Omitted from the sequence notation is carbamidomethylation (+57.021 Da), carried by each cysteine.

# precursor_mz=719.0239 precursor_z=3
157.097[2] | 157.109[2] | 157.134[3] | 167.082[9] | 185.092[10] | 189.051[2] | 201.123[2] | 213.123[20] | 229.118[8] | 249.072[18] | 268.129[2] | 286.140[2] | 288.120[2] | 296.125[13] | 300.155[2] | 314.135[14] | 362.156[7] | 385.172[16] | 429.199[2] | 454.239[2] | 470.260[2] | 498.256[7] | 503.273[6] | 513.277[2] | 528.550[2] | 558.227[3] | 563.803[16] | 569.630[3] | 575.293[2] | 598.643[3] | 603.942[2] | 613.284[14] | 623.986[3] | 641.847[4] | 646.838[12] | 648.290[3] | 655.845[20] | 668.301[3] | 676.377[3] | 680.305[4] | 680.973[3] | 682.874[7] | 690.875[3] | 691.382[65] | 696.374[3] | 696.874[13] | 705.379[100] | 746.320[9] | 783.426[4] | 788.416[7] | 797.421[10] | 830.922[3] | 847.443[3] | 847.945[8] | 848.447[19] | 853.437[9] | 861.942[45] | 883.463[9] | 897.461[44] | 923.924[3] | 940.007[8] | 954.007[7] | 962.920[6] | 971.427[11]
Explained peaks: 249.072 is y2, 362.156 is y3, 746.320 is y7, 454.239 is b4, 513.277 is b9^2, 563.803 is b10^2, 655.845 is b12^2, 705.379 is b13^2, 797.421 is b15^2, 861.942 is b16^2, 897.461 is b17^2, 954.007 is b18^2, 646.838 is b12-18^2, 696.374 is b13-18^2, 788.416 is b15-18^2, 853.437 is b16-17^2, 157.097 is int PS-28, 167.082 is int PS-18, 185.092 is int PS, 201.123 is int VT, 229.118 is int LD, 268.129 is int TPS-18, 286.140 is int TPS, 288.120 is int SEA, 296.125 is int PSE-18, 300.155 is int ALD, 314.135 is int PSE, 385.172 is int PSEA, 429.199 is int EALD, 498.256 is int PSEAL, 613.284 is int PSEALD
Match: RAPETRSQVTPSVPSEALDD
Est. probability: 90%
Alternatives: nothing close
Chemical formula: C89H147N27O35
Theoretical neutral mass: 2154.0553 Da
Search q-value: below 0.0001
Neutral mass: 2154.050 Da

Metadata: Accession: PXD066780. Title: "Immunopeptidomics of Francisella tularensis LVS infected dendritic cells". MHC-II (I-Ab) complexes were immunoprecipitated with Y-3P antibody, acid-eluted and cleaned by SCX and C18 solid-phase extraction. Bacterial pellets were lysed in SDC and digested with Lys-C/trypsin. Nano-LC C18 reversed phase with positive-mode HCD DDA on a Q Exactive. The peptides under study were measured in the absence of a protease digestion step. Acquisition instrument: Q Exactive.